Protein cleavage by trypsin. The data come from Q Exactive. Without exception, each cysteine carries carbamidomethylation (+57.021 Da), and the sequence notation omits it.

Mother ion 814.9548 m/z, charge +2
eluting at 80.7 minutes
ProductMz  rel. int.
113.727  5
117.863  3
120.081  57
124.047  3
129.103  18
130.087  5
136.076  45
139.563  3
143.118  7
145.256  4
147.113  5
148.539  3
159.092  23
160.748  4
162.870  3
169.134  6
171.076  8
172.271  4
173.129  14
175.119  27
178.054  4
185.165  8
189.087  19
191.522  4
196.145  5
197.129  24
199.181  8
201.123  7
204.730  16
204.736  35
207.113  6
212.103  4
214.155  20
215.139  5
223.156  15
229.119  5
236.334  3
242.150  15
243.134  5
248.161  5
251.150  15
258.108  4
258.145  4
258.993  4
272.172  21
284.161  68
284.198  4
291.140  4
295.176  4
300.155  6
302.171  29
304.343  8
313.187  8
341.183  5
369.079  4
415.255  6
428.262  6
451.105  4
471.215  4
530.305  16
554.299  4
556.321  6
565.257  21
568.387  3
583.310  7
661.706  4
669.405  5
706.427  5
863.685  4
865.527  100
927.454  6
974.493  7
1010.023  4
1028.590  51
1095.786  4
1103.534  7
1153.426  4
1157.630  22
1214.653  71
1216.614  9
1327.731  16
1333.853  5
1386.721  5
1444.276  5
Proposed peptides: {"TSLLGQ(deam)YPVIQGVPR": "high"}
Modifications: deamidation on Q6; Chemical formula: C74H121N19O22; Precursor mass error: +1.0 ppm; Matched intensity: 57%; Bond coverage: 11 of 14; Precursor neutral mass: 1627.895 Da
Peak labels: 865.527 is y8, 1214.653 is y11, 284.161 is b3-H2O, 1028.590 is y9, 136.076 is Imm-Y, 302.171 is b3, 175.119 is y1, 197.129 is internal-PV, 1157.630 is y10, 272.172 is y2, 214.155 is internal-IQ-CO, 189.087 is b2, 1327.731 is y12, 242.150 is internal-IQ, 173.129 is internal-SL-CO, 171.076 is b2-H2O, 201.123 is internal-SL, 583.310 is b6-H2O, 300.155 is internal-LGQ(deam), 556.321 is y5, 169.134 is internal-PV-CO, 415.255 is b4, 428.262 is y4, 669.405 is y6, 284.198 is internal-LLG